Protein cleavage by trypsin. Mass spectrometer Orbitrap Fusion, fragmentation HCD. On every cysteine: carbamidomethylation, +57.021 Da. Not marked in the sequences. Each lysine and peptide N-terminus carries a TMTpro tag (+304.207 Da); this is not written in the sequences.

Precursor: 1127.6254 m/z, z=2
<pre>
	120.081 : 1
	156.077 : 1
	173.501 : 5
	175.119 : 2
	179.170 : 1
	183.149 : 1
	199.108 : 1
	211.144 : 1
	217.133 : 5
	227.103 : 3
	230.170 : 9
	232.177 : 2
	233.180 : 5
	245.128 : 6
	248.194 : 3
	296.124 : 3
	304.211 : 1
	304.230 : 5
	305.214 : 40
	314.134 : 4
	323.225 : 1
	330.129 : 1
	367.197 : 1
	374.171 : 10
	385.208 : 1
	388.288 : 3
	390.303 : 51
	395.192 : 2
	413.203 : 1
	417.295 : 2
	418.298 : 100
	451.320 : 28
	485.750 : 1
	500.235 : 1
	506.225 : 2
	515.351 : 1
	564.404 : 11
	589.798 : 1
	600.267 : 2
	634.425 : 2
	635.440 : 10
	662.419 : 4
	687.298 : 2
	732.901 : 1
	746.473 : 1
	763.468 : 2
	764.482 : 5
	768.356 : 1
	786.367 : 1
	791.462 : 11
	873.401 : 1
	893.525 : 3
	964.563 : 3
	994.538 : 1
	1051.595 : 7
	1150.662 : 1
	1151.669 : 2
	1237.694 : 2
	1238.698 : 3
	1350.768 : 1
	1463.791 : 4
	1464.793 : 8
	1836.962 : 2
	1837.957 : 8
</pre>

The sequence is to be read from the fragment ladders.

The precursor has m/z 1127.6254 and charge 2+, which gives a neutral mass of 2253.236 Da.

y-ion ladder, read starting at the C-terminus, from H2O plus a proton (19.018):
y1 451.320: +432.302 = K(+304.21)
y2 564.404: +113.084 = L/I
y3 635.440: +71.036 = A
y4 764.482: +129.042 = E
y5 893.525: +129.043 = E
y6 964.563: +71.038 = A
y7 1051.595: +87.032 = S
y8 1150.662: +99.067 = V
y9 1237.694: +87.032 = S
y11 1463.791: +226.097 = perhaps E + P (order unknown)
y 1836.962: +373.171 = a gap (residues unknown)
Gap between the last y ion and the whole peptide (MH+): 417.28 = L/I with the terminal +304.21

b ions in order from the N-terminus, measured from a proton (1.007):
b1 418.298: +417.291 = L/I with the terminal +304.21
b2 515.351: +97.053 = P
b3 662.419: +147.068 = F
b4 791.462: +129.043 = E

Reading, N- to C-terminus: LPFE(226.097 Da)SVSAEEALK (unresolved stretches are given as masses). Any L could be I.

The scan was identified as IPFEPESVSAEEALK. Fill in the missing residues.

226.097 = PE (calculated 226.095)
Its calculated mass is 2253.239 Da, and the precursor gives 2253.236.

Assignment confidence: secure
Annotation: 120.081: immonium F, 199.108: int(EP-CO), 217.133: int(PF-CO), 227.103: int(EP), 245.128: int(PF), 296.124: int(PES-H2O), 305.214: whole tag, 314.134: int(PES), 330.129: int(AEE), 374.171: int(PFE), 390.303: a1, 413.203: int(PESV), 418.298: b1, 451.320: y1, 500.235: int(PESVS), 515.351: b2, 564.404: y2, 600.267: int(PFEPE), 634.425: a3, 635.440: y3, 662.419: b3, 687.298: int(PFEPES), 746.473: y4-H2O, 763.468: a4, 764.482: y4, 791.462: b4, 893.525: y5, 964.563: y6, 1051.595: y7, 1150.662: y8, 1151.669: y8 isotope, 1237.694: y9, 1238.698: y9 isotope, 1463.791: y11, 1836.962: y14